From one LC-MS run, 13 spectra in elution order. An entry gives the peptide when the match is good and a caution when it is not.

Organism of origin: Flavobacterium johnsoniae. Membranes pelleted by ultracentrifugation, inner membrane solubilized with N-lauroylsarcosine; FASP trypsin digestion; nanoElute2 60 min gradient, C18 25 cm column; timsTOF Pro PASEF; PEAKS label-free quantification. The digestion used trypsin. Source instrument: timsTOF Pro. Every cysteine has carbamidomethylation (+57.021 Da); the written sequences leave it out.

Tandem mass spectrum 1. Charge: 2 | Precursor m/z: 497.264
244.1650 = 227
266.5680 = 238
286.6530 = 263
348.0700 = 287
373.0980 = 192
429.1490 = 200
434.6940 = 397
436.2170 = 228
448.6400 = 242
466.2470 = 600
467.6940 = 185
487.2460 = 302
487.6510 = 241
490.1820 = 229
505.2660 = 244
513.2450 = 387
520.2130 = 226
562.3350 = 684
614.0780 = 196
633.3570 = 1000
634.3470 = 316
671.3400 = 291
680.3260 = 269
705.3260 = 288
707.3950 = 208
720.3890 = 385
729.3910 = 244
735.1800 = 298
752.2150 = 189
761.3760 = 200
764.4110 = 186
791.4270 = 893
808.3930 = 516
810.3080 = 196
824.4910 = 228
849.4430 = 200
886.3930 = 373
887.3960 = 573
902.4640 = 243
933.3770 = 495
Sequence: TTASASGAVTK (prob. 0.80)
Marked peaks: 633.3570 is y7; 720.3890 is y8; 791.4270 is y9

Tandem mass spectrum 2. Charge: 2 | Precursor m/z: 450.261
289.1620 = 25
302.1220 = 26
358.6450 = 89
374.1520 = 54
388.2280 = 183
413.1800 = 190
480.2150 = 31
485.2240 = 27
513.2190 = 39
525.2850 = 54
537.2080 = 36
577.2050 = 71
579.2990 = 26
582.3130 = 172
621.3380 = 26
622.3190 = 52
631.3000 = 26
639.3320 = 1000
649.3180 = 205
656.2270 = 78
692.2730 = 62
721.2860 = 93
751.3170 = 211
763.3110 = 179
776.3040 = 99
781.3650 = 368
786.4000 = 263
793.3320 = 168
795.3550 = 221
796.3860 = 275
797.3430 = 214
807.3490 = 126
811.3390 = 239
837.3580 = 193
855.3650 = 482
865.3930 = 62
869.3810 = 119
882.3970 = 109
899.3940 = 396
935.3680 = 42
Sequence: no peptide assigned
Seems to contain ions of: NFGGHVGGR (2+, m/z 450.72): 289.1620 is y3; 388.2280 is y4; 513.2190 is b5; 582.3130 is y6; 639.3320 is y7; 786.4000 is y8

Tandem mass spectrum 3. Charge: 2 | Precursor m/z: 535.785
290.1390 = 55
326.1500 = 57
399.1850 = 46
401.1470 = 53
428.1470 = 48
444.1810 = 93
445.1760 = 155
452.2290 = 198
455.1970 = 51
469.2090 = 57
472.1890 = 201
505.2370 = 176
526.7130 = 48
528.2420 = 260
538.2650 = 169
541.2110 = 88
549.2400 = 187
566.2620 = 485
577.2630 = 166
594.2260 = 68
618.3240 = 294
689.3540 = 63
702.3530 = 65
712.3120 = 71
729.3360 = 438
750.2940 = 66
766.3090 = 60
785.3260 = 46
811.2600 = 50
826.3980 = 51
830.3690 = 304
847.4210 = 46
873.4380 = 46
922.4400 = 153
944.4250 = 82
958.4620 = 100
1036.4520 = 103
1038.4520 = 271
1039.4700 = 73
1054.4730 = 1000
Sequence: no reliable match

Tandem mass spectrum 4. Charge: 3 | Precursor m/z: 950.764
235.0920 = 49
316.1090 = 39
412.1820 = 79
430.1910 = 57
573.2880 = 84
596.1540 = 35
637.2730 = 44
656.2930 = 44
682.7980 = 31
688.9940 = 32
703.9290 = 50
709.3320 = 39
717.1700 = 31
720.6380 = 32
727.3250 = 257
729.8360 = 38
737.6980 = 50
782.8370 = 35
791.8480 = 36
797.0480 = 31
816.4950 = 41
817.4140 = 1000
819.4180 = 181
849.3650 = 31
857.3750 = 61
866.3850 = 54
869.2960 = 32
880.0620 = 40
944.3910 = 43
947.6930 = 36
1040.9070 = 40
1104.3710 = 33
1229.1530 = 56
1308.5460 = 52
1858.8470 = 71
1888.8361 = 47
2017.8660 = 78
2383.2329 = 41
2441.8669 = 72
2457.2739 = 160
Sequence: unidentified

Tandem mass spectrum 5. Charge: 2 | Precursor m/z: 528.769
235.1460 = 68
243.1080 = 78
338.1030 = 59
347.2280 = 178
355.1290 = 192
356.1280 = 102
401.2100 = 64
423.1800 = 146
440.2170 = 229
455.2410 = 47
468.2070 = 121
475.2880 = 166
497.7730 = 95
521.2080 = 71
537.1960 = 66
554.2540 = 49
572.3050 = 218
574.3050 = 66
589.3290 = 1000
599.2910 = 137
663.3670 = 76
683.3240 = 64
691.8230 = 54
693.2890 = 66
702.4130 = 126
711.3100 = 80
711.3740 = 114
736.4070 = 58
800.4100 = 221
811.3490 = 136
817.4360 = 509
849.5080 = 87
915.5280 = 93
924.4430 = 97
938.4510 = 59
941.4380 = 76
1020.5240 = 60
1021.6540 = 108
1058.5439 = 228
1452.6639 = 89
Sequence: none found

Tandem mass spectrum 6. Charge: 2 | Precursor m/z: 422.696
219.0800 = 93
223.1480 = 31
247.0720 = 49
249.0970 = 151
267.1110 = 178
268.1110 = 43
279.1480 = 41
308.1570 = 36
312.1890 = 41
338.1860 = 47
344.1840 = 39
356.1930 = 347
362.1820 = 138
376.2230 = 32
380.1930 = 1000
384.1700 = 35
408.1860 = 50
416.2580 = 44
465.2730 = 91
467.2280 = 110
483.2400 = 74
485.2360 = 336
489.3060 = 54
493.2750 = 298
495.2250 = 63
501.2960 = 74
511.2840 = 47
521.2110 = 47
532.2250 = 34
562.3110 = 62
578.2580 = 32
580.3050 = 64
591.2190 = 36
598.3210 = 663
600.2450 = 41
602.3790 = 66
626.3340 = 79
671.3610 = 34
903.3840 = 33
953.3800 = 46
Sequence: DMIEHLS (prob. 0.60)
Marked peaks: 356.1930 is y3; 485.2360 is y4; 598.3210 is y5; 247.0720 is b2; 338.1860 is y3-18; 467.2280 is y4-18; 580.3050 is y5-18; 219.0800 is a2; 362.1820 is int. IEH-18; 380.1930 is int. IEH; 493.2750 is int. IEHL

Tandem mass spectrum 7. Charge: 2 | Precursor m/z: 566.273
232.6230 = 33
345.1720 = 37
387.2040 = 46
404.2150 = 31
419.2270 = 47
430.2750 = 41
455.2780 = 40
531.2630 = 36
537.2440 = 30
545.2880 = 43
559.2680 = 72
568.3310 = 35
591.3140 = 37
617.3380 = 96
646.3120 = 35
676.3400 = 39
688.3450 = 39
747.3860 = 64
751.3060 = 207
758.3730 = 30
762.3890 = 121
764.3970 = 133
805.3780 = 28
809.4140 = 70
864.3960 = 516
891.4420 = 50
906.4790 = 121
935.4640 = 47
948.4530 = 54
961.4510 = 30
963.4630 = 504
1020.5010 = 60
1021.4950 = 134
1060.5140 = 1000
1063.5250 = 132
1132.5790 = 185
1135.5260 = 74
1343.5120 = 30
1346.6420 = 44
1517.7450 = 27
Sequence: no reliable match

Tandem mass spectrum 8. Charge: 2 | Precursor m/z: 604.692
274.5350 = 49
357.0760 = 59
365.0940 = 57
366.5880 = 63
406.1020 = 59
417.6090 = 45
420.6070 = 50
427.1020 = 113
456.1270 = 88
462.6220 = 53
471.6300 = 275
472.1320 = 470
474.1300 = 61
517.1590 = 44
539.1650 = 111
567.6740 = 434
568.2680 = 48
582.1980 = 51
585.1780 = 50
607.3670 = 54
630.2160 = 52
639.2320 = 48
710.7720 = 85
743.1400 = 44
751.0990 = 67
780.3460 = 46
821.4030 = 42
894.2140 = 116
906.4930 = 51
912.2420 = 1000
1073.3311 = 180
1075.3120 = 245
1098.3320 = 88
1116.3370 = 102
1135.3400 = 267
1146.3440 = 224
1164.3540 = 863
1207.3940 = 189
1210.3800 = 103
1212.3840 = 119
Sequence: none found

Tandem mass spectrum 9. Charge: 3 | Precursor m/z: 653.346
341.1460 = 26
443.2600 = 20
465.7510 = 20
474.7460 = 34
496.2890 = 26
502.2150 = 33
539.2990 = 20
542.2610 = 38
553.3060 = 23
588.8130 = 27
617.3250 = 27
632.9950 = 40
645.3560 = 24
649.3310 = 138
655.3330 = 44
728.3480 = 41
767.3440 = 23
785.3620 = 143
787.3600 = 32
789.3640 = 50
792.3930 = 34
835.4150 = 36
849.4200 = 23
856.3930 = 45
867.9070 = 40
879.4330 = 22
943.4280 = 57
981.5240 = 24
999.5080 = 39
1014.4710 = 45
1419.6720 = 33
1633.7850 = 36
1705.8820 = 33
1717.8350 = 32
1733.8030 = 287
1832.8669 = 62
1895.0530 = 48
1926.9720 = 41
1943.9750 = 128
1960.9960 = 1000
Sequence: unidentified
Seems to contain ions of: KVTVDKFEASAGWFM(ox)TK (3+, m/z 654.33): 542.2610 is y4; 728.3480 is y5; 785.3620 is y6; 943.4280 is y8; 1014.4710 is y9

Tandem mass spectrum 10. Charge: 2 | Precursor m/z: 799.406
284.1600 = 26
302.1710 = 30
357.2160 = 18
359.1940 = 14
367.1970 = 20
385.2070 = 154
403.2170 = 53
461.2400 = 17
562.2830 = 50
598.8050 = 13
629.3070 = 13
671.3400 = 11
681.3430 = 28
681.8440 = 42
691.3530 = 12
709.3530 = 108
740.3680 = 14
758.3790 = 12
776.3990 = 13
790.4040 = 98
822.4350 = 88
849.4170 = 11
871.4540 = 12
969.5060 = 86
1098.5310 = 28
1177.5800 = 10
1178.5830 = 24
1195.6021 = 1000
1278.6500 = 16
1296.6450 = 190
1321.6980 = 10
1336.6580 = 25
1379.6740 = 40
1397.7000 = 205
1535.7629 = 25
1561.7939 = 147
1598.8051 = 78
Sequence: none found

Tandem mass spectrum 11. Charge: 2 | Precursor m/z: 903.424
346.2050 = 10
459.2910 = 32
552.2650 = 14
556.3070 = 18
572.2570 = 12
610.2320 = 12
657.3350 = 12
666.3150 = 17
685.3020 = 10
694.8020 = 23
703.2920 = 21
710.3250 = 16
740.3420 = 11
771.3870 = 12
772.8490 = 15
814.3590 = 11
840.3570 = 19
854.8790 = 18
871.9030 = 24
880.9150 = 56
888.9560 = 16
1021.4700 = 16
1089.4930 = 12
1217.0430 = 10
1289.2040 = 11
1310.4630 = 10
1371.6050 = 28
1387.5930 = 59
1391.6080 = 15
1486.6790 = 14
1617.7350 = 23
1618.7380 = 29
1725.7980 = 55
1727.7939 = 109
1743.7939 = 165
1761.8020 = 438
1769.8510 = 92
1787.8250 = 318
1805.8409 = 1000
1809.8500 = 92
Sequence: unknown

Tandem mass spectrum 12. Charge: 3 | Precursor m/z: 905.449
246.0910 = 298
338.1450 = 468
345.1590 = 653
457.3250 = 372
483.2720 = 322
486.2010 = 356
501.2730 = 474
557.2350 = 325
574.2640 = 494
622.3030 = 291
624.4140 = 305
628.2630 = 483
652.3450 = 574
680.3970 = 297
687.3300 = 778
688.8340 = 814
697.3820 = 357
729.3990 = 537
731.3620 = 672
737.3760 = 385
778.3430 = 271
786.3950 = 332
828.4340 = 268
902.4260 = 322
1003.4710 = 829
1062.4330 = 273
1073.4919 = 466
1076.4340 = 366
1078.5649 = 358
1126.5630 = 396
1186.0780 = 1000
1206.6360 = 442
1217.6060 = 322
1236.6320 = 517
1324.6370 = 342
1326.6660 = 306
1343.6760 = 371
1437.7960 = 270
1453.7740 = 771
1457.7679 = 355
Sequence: none found

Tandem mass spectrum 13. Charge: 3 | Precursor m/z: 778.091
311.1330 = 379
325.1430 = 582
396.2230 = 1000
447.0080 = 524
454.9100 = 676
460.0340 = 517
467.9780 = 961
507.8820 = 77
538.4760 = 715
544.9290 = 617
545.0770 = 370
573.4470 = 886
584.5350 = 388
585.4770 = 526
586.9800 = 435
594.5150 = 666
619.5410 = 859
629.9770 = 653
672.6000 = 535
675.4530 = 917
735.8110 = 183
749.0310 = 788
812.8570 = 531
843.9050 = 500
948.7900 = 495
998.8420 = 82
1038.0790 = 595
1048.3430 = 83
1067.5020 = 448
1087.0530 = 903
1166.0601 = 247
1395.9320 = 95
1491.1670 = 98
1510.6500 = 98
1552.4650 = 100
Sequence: IFKLASMLFITALVFNSCEK (prob. 0.45)
Marked peaks: 1067.5020 is y9; 396.2230 is b7^2